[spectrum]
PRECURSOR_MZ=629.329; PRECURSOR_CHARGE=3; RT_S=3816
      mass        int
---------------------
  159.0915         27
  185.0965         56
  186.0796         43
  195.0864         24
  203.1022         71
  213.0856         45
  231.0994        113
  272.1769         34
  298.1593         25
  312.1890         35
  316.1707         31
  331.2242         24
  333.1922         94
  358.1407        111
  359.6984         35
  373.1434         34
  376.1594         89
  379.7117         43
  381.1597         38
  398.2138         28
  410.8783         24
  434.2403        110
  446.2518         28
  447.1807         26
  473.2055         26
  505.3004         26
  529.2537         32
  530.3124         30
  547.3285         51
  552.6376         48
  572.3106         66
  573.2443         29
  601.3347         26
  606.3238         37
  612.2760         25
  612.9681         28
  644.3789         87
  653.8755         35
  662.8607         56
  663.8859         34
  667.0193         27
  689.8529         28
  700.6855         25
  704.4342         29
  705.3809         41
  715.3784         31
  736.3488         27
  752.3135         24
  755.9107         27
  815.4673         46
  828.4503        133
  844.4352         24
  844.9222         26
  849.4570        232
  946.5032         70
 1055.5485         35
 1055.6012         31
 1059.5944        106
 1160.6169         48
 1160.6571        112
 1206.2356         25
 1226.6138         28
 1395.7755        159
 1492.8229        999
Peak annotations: 333.1922 = y(2)+, 434.2403 = y(3)+, 547.3285 = y(4)+, 644.3789 = y(5)+, 379.7117 = y(6)++, 1055.5485 = y(9)+, 606.3238 = y(10)++, 662.8607 = y(11)++, 1395.7755 = y(12)+, 1492.8229 = y(13)+, 828.4503 = y(14)++, 552.6376 = y(14)+++, 231.0994 = b(2)+, 316.1707 = y(2)-NH3+, 653.8755 = y(11)-H2O++, 213.0856 = b(2)-H2O+, 473.2055 = b(4)-H2O+, 203.1022 = a(2)+, 159.0915 = imm(W)
Peptide: ETYPALRPEANPLTWK
Confidence: confident, 99%
Competing matches: none
Modifications: none; Elemental formula: C87H132N22O25; Theoretical neutral mass: 1884.9734 Da; Matched intensity: 53%; Bond coverage: 11 of 15

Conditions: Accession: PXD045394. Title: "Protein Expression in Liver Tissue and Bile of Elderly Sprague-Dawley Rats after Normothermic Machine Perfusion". The biological source of the sample is Rattus norvegicus. Experimental condition: strain: Sprague-Dawley; material: liver tissue. The digestion used trypsin. MS instrument: impact II.